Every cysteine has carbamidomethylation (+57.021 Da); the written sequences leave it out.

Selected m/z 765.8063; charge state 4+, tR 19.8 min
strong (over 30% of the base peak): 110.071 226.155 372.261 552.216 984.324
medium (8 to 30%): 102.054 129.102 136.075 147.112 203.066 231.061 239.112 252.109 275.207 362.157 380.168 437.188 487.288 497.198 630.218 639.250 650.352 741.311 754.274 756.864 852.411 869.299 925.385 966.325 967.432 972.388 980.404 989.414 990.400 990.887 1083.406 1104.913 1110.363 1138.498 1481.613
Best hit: HNQGDSDDDVEETHPMDGNDSDYDPKK
Est. probability: 99%
Chemical formula: C122H178N36O55S; Precursor error: +0.1 ppm; Observed mass: 3059.196 Da; Residues the ladder does not order: H1-N2, E11-H14, P15-D17, G18-N19, S21-D22
Annotated peaks: immonium E = 102.054; immonium H = 110.071; y1-H2O = 129.102; immonium Y = 136.075; y1 = 147.112; internal-DS = 203.066; internal-PK = 226.155; internal-DD = 231.061; internal-TH = 239.112; b2 = 252.109; y2 = 275.207; b3-H2O = 362.157; y3 = 372.261; b3 = 380.168; b4 = 437.188; y4 = 487.288; internal-EETH = 497.198; b5 = 552.216; internal-PMDGND = 630.218; b6 = 639.250; y5 = 650.352; y13++ = 741.311; b7 = 754.274; y7 = 852.411; b8 = 869.299; b9-H2O = 966.325; y8 = 967.432; y17-H2O++ = 980.404; b9 = 984.324; y17++ = 989.414; b10 = 1083.406; b20++ = 1104.913; y10 = 1138.498; y13 = 1481.613

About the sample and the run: For these spectra the fragmentation method was HCD. No biological sample was used; the peptides were synthesised.